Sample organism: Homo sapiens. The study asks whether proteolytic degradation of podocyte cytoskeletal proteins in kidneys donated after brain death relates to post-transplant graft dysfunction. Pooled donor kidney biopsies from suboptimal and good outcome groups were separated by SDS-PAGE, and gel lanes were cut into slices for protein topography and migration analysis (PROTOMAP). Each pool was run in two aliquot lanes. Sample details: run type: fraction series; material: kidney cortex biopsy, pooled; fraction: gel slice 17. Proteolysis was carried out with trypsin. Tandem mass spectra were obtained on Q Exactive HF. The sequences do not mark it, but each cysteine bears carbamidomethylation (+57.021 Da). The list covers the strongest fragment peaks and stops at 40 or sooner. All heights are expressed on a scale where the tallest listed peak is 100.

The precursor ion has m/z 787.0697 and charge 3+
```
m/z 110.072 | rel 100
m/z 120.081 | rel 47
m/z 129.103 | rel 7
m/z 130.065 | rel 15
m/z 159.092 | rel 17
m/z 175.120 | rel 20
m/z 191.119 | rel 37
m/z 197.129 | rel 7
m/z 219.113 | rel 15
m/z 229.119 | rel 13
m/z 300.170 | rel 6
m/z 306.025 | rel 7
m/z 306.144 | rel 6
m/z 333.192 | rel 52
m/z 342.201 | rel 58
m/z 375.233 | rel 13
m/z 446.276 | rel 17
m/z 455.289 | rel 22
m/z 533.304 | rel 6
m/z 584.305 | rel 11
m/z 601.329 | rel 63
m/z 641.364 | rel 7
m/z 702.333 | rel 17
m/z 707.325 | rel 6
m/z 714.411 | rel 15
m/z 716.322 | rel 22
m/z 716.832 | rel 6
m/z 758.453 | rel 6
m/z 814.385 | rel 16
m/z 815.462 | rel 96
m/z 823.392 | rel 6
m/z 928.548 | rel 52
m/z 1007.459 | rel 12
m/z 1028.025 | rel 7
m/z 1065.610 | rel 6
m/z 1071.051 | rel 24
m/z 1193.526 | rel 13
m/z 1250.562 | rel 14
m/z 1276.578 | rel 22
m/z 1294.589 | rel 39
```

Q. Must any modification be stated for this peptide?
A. The answer is no.

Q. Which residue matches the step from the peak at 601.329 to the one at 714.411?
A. With a residue mass of 113.084, leucine or isoleucine (L/I) matches the gap of 113.082.

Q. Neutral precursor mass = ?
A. (m/z − 1.00728) × 3 = 2358.187 Da.

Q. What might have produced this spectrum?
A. AFSMDDRIAWTHITIPESLR
Reliability: 0.99

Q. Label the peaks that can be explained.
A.
110.072 imm(H)
120.081 imm(F)
159.092 imm(W)
175.120 y(1)
191.119 a(2)
219.113 b(2)
306.144 b(3)
375.233 y(3)
533.304 y(9)++
584.305 y(5)-NH3
601.329 y(5)
707.325 b(12)-H2O++
714.411 y(6)
716.322 b(12)++
814.385 b(14)-H2O++
815.462 y(7)
823.392 b(14)++
928.548 y(8)
1007.459 b(9)
1065.610 y(9)
1071.051 y(18)++
1193.526 b(10)
1276.578 b(11)-H2O
1294.589 b(11)

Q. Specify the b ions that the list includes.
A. b2, b3, b9, b10, b11, b12 and b14.

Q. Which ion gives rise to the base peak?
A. m/z 110.072 corresponds to imm(H), i.e. the immonium ion of histidine.

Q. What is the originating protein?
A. Toll-interacting protein (TOLLIP, Q9H0E2), residues 124 to 143.